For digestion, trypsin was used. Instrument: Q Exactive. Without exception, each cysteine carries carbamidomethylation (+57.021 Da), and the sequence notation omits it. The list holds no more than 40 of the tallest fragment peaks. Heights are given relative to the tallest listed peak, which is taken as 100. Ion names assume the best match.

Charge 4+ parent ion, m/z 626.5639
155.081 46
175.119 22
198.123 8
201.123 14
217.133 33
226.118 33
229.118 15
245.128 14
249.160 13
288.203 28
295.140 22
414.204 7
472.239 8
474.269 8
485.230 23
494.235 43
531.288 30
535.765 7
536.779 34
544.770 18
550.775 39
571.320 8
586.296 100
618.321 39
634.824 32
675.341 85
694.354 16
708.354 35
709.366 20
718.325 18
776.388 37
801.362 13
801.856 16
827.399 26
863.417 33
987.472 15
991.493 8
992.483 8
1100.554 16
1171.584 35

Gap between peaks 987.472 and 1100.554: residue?
A gap of 113.082 fits leucine or isoleucine (L/I), residue mass 113.084.

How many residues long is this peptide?
A total of 25 residues.

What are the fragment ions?
175.119 is y1, 288.203 is y2, 474.269 is y4, 531.288 is y5, 618.321 is y6, 675.341 is y7, 776.388 is y8, 863.417 is y9, 544.770 is y12^2, 229.118 is b2, 718.325 is b6, 987.472 is b9, 494.235 is b9^2, 1100.554 is b10, 550.775 is b10^2, 1171.584 is b11, 586.296 is b11^2, 634.824 is b12^2, 708.354 is b13^2, 535.765 is y12-H2O^2, 485.230 is b9-H2O^2, 201.123 is a2, 155.081 is internal PG, 217.133 is internal PF-CO, 226.118 is internal PGA, 245.128 is internal PF

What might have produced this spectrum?
* VETHNHPTAIAPFPGASTGSGGEIR	very strong, 99%

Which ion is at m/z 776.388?
mz=776.388; ion=y8; description=the last 8 residues (TGSGGEIR), charge 1+

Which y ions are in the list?
y1, y2, y4, y5, y6, y7, y8, y9 and y12.

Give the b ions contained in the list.
b2, b6, b9, b10, b11, b12 and b13.

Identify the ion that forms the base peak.
At m/z 586.296: b11^2, corresponding to the first 11 residues (VETHNHPTAIA), charge 2+.